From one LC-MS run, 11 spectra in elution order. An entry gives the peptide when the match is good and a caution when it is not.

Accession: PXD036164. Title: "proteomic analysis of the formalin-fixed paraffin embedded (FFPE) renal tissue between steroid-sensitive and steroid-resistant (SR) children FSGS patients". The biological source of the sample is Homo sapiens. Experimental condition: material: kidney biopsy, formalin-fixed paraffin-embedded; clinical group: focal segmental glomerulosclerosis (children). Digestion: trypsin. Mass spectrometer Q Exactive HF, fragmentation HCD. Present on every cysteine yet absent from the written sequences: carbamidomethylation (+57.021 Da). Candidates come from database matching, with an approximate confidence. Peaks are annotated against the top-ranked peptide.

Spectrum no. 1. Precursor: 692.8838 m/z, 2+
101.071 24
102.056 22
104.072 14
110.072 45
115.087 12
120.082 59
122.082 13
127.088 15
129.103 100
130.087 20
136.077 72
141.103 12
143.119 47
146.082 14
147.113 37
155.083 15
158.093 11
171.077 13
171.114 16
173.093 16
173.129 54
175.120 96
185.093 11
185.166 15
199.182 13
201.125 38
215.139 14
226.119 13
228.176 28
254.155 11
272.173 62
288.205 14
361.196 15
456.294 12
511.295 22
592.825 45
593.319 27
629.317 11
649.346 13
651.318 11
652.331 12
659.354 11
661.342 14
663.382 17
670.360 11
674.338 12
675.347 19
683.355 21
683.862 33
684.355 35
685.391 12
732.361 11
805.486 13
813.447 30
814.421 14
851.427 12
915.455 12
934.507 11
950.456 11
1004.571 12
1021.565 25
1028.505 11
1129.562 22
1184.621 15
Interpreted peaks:
175.120	y1
136.077	Imm-Y
120.082	Imm-F
173.129	a2
592.825	y9 2+
201.125	b2
684.355	parent-NH3 2+
683.862	parent-H2O 2+
1021.565	y8
102.056	Imm-E
511.295	y8 2+
663.382	y5
1184.621	y9
288.205	y2
805.486	y6
851.427	b7
158.093	y1-NH3
What it could be:
  SLYSEK(+14.02)EVFIR (probable, 85%)
Mods: methylation on K6
Error: +9.5 ppm
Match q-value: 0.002
From protein: Heat shock protein 75 kDa, mitochondrial (TRAP1, Q12931)
Taxon: Homo sapiens

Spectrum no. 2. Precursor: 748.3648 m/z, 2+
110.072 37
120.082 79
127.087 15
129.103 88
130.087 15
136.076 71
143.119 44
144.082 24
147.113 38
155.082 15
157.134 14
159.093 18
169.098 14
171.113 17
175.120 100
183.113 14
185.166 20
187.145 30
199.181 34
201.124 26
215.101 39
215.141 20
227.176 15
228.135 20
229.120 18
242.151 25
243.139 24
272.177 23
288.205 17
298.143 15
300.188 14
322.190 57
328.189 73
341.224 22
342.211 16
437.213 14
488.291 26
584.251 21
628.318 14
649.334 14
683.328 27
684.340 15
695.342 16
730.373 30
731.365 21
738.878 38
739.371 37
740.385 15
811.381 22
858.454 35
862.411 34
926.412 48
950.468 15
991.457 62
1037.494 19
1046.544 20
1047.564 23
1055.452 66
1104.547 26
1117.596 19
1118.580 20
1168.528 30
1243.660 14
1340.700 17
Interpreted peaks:
175.120	y1
120.082	Imm-F
328.189	b3
1055.452	y8
991.457	y8-CH4SO
322.190	y2
926.412	y7
215.101	b2
739.371	parent-H2O 2+
862.411	y7-CH4SO
1168.528	y9
683.328	y5
811.381	y6
584.251	y4
437.213	y3
300.188	a3
What it could be:
  VDIIEN(+0.98)QVM(+15.99)DFR (probable, 95%)
Mods: deamidation on N6 and oxidation on M9
Error: +8.4 ppm
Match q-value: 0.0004
From protein: Glutathione S-transferase Mu 3 (GSTM3, P21266)
Taxon: Homo sapiens

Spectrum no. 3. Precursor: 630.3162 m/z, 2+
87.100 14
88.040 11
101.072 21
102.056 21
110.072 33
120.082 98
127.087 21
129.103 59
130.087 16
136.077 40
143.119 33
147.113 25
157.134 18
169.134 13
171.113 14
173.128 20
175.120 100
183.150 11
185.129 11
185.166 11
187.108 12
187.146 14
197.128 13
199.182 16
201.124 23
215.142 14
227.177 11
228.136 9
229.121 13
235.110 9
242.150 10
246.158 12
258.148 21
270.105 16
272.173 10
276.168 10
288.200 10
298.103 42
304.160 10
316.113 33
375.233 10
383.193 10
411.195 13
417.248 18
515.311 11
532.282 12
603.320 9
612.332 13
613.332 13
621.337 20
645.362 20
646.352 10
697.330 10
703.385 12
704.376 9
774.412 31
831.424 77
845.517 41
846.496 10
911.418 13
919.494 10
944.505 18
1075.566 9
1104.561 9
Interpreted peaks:
175.120	y1
831.424	y7
298.103	b3-H2O
316.113	b3
774.412	y6
102.056	Imm-E
645.362	y5
944.505	y8
417.248	y3
411.195	b4-H2O
532.282	y4
88.040	Imm-D
304.160	y2
What it could be:
  (+27.99)-ADTLGELDLER (probable, 85%)
Mods: formylation on the N-terminus
Error: +10.9 ppm
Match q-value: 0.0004

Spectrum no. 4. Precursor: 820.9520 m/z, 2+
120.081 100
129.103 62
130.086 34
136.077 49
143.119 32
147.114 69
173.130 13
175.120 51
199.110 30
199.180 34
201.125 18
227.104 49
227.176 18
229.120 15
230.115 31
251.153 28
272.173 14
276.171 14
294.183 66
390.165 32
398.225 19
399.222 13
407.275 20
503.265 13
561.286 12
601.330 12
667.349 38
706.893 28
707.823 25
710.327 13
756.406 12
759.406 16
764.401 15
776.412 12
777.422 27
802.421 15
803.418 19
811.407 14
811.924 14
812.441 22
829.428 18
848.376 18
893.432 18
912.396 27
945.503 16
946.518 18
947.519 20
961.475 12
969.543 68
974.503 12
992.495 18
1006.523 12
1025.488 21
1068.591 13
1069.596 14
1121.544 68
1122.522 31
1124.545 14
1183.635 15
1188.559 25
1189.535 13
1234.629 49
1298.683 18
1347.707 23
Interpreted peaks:
120.081	Imm-F
147.114	y1
1121.544	b9
294.183	y2
129.103	y1-H2O
136.077	Imm-Y
1234.629	b10
130.086	y1-NH3
706.893	y11 2+
1347.707	b11
812.441	y6
398.225	y6-NH3 2+
829.428	b7
201.125	a2
992.495	b8
229.120	b2
764.401	y12 2+
811.924	parent-H2O 2+
1069.596	y8
811.407	b7-H2O
276.171	y2-H2O
What it could be:
  LDLTEK(+14.02)DYEILFK (favoured, 70%)
  LDLTEKD(+14.02)YEILFK (outside chance, 15%)
The fragments leave the site open.
From protein: Gamma-glutamyl hydrolase (GGH, Q92820)
Taxon: Homo sapiens

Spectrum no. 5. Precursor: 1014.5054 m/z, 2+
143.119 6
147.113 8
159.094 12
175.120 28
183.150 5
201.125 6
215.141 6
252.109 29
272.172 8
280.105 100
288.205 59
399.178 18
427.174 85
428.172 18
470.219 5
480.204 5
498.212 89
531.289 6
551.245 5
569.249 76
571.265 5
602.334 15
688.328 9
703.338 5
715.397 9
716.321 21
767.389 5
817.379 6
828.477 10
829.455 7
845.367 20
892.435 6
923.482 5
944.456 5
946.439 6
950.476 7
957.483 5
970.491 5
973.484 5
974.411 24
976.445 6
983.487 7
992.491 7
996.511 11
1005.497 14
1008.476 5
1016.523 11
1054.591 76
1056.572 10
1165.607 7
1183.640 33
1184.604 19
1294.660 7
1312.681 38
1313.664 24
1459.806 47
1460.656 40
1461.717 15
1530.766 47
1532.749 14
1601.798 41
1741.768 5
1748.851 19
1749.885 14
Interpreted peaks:
280.105	b3
498.212	b5
427.174	b4
569.249	b6
1054.591	y9
288.205	y2
1530.766	y13
1601.798	y14
1312.681	y11
1183.640	y10
252.109	a3
175.120	y1
974.411	b9
716.321	b7
845.367	b8
399.178	a4
602.334	y5
1005.497	parent-H2O 2+
715.397	y6
1294.660	y11-H2O
1165.607	y10-H2O
531.289	y4
551.245	b6-H2O
480.204	b5-H2O
470.219	a5
What it could be:
  (+27.99)-GGHFAAFEEPELLAQDIR (probable, 85%)
Mods: formylation on the N-terminus
Error: +10.5 ppm
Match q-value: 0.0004
From protein: Epoxide hydrolase 1 (EPHX1, P07099)
Taxon: Homo sapiens

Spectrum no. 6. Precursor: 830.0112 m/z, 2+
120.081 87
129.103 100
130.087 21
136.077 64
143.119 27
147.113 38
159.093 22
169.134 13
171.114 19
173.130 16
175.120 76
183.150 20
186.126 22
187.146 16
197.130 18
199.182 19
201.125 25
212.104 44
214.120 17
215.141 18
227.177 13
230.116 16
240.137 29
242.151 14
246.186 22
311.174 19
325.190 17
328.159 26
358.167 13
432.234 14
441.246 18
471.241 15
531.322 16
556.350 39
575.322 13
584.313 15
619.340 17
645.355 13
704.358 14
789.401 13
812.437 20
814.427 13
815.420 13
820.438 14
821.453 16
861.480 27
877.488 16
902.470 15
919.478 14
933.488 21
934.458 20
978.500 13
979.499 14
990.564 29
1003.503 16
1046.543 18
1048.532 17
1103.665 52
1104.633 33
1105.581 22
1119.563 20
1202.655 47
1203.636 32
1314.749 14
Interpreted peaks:
129.103	y1-H2O
120.081	Imm-F
1103.665	b9
556.350	y5
147.113	y1
990.564	b8
328.159	b3
186.126	a2
130.087	y1-NH3
311.174	PNV internal
441.246	b4
214.120	b2
877.488	b7
1314.749	b11
What it could be:
  NVNIFK(+14.02)FIIPNVVK (probable, 85%)
Mods: methylation on K6
Error: +9.6 ppm
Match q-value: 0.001
From protein: L-lactate dehydrogenase A chain (LDHA, P00338)
Taxon: Homo sapiens

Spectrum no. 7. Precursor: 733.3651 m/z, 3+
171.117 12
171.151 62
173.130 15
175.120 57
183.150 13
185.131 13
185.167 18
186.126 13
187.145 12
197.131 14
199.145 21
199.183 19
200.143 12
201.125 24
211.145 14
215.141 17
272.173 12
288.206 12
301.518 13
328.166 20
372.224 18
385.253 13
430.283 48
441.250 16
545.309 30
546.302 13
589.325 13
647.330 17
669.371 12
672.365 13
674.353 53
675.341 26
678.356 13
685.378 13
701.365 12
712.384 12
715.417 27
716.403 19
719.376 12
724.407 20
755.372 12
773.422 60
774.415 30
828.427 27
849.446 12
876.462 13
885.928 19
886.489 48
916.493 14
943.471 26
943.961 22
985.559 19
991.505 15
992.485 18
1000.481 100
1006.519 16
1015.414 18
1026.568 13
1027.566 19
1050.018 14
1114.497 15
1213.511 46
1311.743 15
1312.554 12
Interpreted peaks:
1000.481	y18 2+
171.151	a2
773.422	y7
175.120	y1
674.353	y6
430.283	y4
886.489	y8
1213.511	b11
545.309	y5
828.427	y15 2+
199.145	b2
885.928	y16 2+
985.559	y9
1050.018	y19 2+
1312.554	b12
What it could be:
  VVNDDFSEVADVLVEDGVVR with a sodium ion in place of a proton (+21.982 Da) (unlocalised) (probable, 90%)
From protein: Dihydropyrimidinase (DPYS, Q14117)
Taxon: Homo sapiens

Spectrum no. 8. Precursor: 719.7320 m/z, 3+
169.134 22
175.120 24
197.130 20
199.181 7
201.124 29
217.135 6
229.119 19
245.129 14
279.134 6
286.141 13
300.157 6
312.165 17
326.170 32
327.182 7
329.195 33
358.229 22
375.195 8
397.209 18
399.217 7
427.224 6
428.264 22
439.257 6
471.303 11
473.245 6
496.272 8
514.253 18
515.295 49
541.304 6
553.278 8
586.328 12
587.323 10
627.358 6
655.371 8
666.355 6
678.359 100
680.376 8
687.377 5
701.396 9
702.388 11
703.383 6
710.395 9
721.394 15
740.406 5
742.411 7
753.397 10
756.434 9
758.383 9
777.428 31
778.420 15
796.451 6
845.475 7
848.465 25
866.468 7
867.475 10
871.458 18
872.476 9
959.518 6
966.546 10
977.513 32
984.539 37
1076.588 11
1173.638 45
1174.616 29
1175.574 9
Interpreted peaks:
678.359	y6
515.295	y5
1173.638	y11
984.539	b8
329.195	y3
977.513	y9
326.170	PVE internal
777.428	y7
201.124	a2
848.465	y8
175.120	y1
169.134	PV-CO internal
428.264	y4
197.130	PV internal
229.119	b2
397.209	PVEA internal
514.253	b4
871.458	b7
312.165	y3-NH3
245.129	PF internal
286.141	EK(+27.99) internal
1076.588	y10
587.323	y11 2+
966.546	b8-H2O
758.383	b6
439.257	LPVE internal
427.224	b7-H2O 2+
217.135	PF-CO internal
300.157	VEA internal
541.304	b9 2+
740.406	b13 2+
What it could be:
  DLEK(+27.99)PFLLPVEAVYSVPGR (favoured, 70%)
  (+27.99)-DLEKPFLLPVEAVYSVPGR (outside chance, 10%)
The fragments leave the site open.
From protein: Elongation factor Tu, mitochondrial (TUFM, P49411)
Taxon: Homo sapiens

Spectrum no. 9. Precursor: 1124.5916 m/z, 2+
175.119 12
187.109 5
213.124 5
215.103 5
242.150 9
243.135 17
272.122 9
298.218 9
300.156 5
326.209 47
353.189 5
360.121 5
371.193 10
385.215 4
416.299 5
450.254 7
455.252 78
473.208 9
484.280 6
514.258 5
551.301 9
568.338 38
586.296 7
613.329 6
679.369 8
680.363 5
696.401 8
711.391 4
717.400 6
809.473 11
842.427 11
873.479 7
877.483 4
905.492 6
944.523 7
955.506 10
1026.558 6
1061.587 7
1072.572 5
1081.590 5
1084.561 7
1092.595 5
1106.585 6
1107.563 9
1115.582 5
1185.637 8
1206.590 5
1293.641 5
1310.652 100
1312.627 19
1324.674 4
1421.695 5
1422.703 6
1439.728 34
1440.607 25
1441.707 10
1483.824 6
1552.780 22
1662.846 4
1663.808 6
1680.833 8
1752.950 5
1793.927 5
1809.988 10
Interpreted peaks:
1310.652	y10
455.252	b4
326.209	b3
568.338	b5
1552.780	y12
243.135	LE internal
175.119	y1
842.427	y6
809.473	b7
955.506	y7
371.193	ELQ internal
551.301	y4
298.218	a3
242.150	LQ internal
1680.833	y13
696.401	b6
679.369	b6-NH3
1084.561	y8
450.254	y3
1663.808	y13-NH3
484.280	LELQ internal
1422.703	y11-H2O isotope
1421.695	y11-H2O
1793.927	y14
1293.641	b11
1115.582	parent-H2O 2+
213.124	b2
1662.846	y13-H2O
What it could be:
  (+27.99)-ALLELQLEPEELYQTFQR (probable, 90%)
Mods: formylation on the N-terminus
Error: +11.7 ppm
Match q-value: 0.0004
From protein: Elongation factor 2 (EEF2, P13639)
Taxon: Homo sapiens

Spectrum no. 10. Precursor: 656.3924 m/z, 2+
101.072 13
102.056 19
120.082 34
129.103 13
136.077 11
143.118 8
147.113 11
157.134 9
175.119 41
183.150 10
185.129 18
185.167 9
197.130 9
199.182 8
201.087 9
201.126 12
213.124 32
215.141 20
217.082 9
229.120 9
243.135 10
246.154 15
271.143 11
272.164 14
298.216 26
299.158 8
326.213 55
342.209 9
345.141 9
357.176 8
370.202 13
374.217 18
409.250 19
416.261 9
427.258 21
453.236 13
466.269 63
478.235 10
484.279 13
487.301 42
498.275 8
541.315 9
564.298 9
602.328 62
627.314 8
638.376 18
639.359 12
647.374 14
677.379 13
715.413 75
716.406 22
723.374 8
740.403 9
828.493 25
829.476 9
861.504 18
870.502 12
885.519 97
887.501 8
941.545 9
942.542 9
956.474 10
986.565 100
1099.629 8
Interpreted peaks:
986.565	y9
885.519	y8
715.413	y6
466.269	b5-H2O
602.328	y5
326.213	b3
487.301	y4
175.119	y1
213.124	b2
298.216	a3
828.493	y7
427.258	b4
215.141	LT internal
409.250	b4-H2O
185.129	a2
374.217	y3
246.154	y2
272.164	LTG internal
101.072	Imm-Q
484.279	b5
201.126	LD-CO internal
229.120	LD internal
197.130	LT-H2O internal
357.176	DLQ internal
What it could be:
  (+27.99)-ALLTGLLDLQAR (probable, 90%)
Mods: formylation on the N-terminus
Error: +11.0 ppm
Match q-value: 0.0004
From protein: 4-aminobutyrate aminotransferase, mitochondrial (ABAT, P80404)
Taxon: Homo sapiens

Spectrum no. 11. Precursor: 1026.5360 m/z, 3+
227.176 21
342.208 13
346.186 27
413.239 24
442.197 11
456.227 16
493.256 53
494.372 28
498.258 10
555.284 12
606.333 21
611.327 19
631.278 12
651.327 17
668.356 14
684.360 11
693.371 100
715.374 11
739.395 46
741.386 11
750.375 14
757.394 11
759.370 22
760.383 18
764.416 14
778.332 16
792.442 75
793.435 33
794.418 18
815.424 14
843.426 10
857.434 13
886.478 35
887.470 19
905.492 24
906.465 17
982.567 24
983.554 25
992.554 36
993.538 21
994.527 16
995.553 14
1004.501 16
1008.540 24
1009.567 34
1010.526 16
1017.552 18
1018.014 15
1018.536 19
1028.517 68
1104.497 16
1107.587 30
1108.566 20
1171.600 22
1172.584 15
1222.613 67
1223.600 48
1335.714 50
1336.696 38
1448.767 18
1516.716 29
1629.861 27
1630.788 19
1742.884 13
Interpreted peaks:
693.371	y6
792.442	y7
1222.613	y11
493.256	y4
1335.714	y12
739.395	b8
992.554	y9
886.478	b9
1107.587	y10
1516.716	b14
346.186	y3
413.239	b4
1171.600	b11
606.333	y5
227.176	b2
1448.767	y13
668.356	b7
1742.884	b16
What it could be:
  LLADPTGAFGK(+100.02)ETDLLLDDSLVSIFGNR (probable, 90%)
Mods: succinylation on K11
Error: +8.3 ppm
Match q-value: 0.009
From protein: Peroxiredoxin-5, mitochondrial (PRDX5, P30044)
Taxon: Homo sapiens